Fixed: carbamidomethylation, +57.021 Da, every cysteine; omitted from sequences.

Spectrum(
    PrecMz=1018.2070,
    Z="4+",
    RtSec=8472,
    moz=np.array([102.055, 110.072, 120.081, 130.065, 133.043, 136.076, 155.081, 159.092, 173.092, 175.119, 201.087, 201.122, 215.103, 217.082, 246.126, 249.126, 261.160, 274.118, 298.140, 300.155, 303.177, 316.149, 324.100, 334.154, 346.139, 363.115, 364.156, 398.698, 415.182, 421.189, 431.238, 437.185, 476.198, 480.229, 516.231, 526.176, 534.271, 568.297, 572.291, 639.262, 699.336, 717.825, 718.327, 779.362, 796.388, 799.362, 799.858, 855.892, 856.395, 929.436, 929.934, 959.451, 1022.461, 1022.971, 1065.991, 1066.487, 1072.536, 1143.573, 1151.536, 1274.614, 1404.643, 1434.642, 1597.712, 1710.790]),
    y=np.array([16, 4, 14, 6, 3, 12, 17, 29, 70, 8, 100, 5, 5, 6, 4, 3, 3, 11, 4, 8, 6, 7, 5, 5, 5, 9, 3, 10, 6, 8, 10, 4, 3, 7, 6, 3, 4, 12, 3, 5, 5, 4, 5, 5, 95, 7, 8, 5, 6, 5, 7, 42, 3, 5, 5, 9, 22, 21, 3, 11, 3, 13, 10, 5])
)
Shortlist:
  AEVDTFMFEGHDTTTSGISWFLYCMALYPMHQQR [99%]
Mods: only the fixed ones; Molecular formula: C182H261N45O54S4; Calculated monoisotopic mass: 4068.7943 Da; Precursor error: +1.1 ppm; Share of listed intensity explained: 93%; Bond coverage: 19 of 33; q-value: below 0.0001; Protein match: Cytochrome P450 4B1 (Cyp4b1, Q64462); Position in protein: 307-340; Neutral mass: 4068.799 Da; Order taken from the database: A1-E2, F6-I18, S19-W20
Explained peaks:
b2	201.087
y6	796.388
a2	173.092
y7	959.451
W immonium	159.092
y8	1072.536
y9	1143.573
E immonium	102.055
F immonium	120.081
y11	1434.642
Y immonium	136.076
y4	568.297
y10	1274.614
int SW	274.118
y12	1597.712
y6^2	398.698
y3	431.238
y16^2 13C	1066.487
int CMA	363.115
b3	300.155
y12^2 13C	799.858
y1	175.119
int SWF	421.189
y7^2	480.229
y12^2	799.362
y14^2 13C	929.934
int VDT	316.149
y2	303.177
b4	415.182
y13^2 13C	856.395
int DT	217.082
b5	516.231
y6-NH3	779.362
int VD	215.103
y13	1710.790
y11^2 13C	718.327
int WF	334.154
int YC	324.100
int IS	201.122
y5	699.336
y13^2	855.892
y16^2	1065.991
y14^2	929.436
int SW-CO	246.126
int LYC	437.185
int VDT-H2O	298.140
int ISWF	534.271
y11^2	717.825
H immonium	110.072
int CMAL	476.198
int FL	261.160
y9^2	572.291
int YCMA	526.176
C(cam) immonium	133.043
int TF	249.126

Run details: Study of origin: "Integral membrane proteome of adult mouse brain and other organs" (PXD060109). This sample is of Mus musculus origin. Sample conditions: genotype: wild type; material: kidney; extract: integral membrane fraction (carbonate-extracted); time: adult. The digestion used trypsin.